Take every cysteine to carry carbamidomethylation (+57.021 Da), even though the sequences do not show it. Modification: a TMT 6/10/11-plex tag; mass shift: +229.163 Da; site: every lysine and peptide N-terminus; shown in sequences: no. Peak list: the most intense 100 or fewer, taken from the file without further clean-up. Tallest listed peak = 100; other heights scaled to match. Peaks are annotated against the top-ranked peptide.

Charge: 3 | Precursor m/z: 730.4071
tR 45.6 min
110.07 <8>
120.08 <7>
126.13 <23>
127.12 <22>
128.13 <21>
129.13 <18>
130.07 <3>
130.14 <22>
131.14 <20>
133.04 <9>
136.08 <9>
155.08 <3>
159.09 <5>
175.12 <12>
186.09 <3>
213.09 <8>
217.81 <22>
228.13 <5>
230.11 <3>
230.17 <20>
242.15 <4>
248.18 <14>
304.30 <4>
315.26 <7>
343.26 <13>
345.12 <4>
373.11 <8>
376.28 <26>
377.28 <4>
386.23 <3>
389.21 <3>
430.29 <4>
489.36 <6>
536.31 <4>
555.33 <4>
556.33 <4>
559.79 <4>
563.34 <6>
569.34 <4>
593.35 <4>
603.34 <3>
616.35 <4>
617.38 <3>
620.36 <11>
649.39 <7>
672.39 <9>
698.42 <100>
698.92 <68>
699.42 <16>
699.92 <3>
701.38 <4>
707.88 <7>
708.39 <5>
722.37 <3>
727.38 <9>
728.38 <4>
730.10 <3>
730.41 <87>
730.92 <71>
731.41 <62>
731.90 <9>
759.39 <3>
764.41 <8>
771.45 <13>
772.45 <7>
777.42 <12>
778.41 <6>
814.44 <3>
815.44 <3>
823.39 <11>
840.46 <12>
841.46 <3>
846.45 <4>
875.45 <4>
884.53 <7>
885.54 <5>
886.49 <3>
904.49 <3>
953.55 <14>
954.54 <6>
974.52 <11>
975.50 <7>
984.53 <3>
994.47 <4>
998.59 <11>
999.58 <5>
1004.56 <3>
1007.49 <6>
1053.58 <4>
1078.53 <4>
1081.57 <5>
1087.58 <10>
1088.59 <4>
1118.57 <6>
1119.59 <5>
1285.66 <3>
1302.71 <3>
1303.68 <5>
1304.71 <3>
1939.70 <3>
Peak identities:
tag reporter 126.13
tag reporter 127.12
tag reporter 128.13
tag reporter 129.13
tag reporter 130.14
tag reporter 131.14
imm(C(cam)) 133.04
whole tag 230.17
y1 376.28
y1 isotope 377.28
y2 489.36
y3 649.39
b4 672.39
y10-17^2+ 701.38
y4 764.41
b5 771.45
b5 isotope 772.45
y5-18 875.45
b6 884.53
b6 isotope 885.54
b7 998.59
b7 isotope 999.58
y6 1007.49
y7 1078.53
What it could be:
- VQTNVLNIANEDCIK, probability 99%
Molecular formula: C88[13C]8H163N23[15N]2O30S
Calculated mass: 2188.1927 Da
Error: +3.1 ppm
Bond coverage: 10 of 14
Source protein: Teneurin transmembrane protein 3 (Tenm3, A0ABK0M886)
Organism: Rattus norvegicus
Stretches of unproven order: V1-N4, N10-E11

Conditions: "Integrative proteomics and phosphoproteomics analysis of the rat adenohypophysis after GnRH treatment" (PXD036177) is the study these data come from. Sample source (organism): Rattus norvegicus. Conditions of this sample: material: adenohypophysis; multiplexed conditions: negative control and GnRH (gonadorelin) treated. Protein digestion was performed with trypsin. Which instrument and fragmentation? Q Exactive HF and HCD.